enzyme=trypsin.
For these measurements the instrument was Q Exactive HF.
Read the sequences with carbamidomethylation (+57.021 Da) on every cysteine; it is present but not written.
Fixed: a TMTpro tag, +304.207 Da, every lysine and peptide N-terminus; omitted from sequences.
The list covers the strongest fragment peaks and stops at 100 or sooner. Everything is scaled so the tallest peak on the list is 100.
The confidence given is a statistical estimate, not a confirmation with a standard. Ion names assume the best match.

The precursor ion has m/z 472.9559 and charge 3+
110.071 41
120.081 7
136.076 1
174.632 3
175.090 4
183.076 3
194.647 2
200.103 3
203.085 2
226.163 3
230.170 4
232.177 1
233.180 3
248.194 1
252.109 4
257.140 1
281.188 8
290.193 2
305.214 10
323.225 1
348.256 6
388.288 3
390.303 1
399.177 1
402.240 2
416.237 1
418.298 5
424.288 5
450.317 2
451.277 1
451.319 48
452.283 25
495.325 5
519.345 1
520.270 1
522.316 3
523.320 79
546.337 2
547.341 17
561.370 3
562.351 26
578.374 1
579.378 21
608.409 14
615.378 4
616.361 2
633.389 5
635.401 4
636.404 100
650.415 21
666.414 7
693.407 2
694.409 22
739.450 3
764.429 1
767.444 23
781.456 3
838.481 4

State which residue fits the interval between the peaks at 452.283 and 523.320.
The observed gap, 71.037, agrees with the residue mass of alanine (A), 71.037.

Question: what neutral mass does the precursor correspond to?
It comes to 1415.846 Da, via (m/z − 1.00728) × 3.

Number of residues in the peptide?
Peptide length = 7 residues.

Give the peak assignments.
451.319 is y(1), 226.163 is y(1)(2+), 579.378 is y(2), 290.193 is y(2)(2+), 650.415 is y(3), 781.456 is y(4), 452.283 is b(1), 523.320 is b(2), 636.404 is b(3), 767.444 is b(4), 838.481 is b(5), 561.370 is y(2)-H2O, 562.351 is y(2)-NH3, 633.389 is y(3)-NH3, 764.429 is y(4)-NH3, 424.288 is a(1), 495.325 is a(2), 608.409 is a(3), 739.450 is a(4), 175.090 is internal-MA-CO, 200.103 is internal-AQ, 203.085 is internal-MA, 120.081 is F immonium, 305.214 is tag ion

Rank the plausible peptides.
- FALMAQK (confidence 99%)

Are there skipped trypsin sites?
Zero missed sites.

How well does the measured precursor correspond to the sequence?
Using the theoretical m/z of 472.9558, one obtains an error of +0.2 ppm.